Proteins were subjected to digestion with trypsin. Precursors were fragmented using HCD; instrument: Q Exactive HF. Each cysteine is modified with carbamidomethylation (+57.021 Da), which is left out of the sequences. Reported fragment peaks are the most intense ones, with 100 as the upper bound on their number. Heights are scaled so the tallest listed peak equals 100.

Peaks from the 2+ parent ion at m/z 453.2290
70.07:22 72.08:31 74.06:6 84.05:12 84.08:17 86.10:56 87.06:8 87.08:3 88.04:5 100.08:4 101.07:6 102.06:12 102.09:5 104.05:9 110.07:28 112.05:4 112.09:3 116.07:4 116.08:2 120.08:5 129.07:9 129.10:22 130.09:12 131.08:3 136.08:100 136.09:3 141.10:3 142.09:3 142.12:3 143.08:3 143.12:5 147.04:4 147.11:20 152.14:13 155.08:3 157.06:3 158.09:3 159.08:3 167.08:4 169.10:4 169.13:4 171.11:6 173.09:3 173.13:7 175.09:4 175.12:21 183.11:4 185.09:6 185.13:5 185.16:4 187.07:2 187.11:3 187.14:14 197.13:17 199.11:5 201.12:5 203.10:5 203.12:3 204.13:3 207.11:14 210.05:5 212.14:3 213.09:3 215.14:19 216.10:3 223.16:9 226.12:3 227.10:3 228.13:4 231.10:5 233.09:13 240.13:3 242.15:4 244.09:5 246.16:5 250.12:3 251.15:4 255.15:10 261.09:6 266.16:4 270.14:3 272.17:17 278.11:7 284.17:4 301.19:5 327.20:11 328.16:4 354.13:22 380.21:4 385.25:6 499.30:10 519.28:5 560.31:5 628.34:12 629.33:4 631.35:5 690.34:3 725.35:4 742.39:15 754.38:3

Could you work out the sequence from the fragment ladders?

Given a precursor m/z of 453.2290 and a charge of 2+, the neutral mass equals 904.443 Da.

Stepping through the y ions from the C-terminus, beginning from water plus a proton (19.018):
y1 175.12: +156.10 = R
y2 272.17: +97.05 = P
y3 385.25: +113.08 = L/I
y4 499.30: +114.05 = N
y5 628.34: +129.04 = E
y6 742.39: +114.05 = N
Taking the last y ion from MH+ leaves 163.06 = Y

The peptide that matches is YNENLPR, with a calculated mass of 904.440 Da. Note that the steps do not separate L from I.

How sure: 0.99
Interpreted peaks: 136.08 = imm Y, 86.10 = imm L/I, 70.07 = imm P, 175.12 = y1, 272.17 = y2, 742.39 = y6, 84.05 = imm E-H2O, 628.34 = y5, 102.06 = imm E, 499.30 = y4, 255.15 = y2-NH3, 87.06 = imm N, 278.11 = b2, 385.25 = y3, 261.09 = b2-NH3, 725.35 = y6-NH3, 250.12 = a2, 112.09 = imm R-NH3, 158.09 = y1-NH3